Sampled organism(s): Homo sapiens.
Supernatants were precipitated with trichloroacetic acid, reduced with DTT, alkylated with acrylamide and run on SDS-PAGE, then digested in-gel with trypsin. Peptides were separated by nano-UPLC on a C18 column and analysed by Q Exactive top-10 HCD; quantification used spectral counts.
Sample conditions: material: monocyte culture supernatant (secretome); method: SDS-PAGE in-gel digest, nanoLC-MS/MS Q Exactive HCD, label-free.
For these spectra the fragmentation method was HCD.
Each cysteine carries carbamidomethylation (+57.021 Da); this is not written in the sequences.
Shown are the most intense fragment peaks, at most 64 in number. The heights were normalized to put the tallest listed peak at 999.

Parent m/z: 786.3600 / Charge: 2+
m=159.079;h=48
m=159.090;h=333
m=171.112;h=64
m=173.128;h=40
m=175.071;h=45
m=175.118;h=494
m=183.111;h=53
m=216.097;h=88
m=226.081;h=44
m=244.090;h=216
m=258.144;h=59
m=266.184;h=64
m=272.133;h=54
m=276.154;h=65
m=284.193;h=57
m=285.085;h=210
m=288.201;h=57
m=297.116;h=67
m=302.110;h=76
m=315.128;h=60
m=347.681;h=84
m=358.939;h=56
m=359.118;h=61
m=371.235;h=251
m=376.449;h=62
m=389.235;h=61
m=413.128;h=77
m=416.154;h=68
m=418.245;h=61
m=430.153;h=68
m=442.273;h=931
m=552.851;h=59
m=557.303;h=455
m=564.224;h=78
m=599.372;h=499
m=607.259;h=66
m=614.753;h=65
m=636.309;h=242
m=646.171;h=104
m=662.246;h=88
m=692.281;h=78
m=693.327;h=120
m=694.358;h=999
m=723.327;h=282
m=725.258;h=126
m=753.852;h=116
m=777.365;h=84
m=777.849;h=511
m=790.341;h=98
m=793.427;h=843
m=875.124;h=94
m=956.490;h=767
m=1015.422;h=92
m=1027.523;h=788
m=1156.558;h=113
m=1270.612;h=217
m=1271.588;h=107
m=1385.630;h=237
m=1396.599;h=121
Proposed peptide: WDNEAYVHDAPVR
Posterior probability: 0.90
Not ruled out: none close
Chemical formula: C70H98N20O22; Theoretical neutral mass: 1570.7165 Da; Precursor mass error: -7.0 ppm; Bond coverage: 11 of 12; Order not fixed by the main ion series: P11-V12
Ion assignments: immonium W 159.09, y1+ 175.12, int. NE-CO 216.10, int. NE-H2O 226.08, int. NE 244.09, int. NEA-H2O 297.12, b2+ 302.11, int. NEA 315.13, y6++ 347.68, int. DNE 359.12, y3+ 371.24, b3+ 416.15, int. DNEA 430.15, y4+ 442.27, y5+ 557.30, y12++ 693.33, y6+ 694.36, p-H2O++ 777.37, p-NH3++ 777.85, y7+ 793.43, y8+ 956.49, b8+ 1015.42, y9+ 1027.52, y10+ 1156.56, y11+ 1270.61, y12+ 1385.63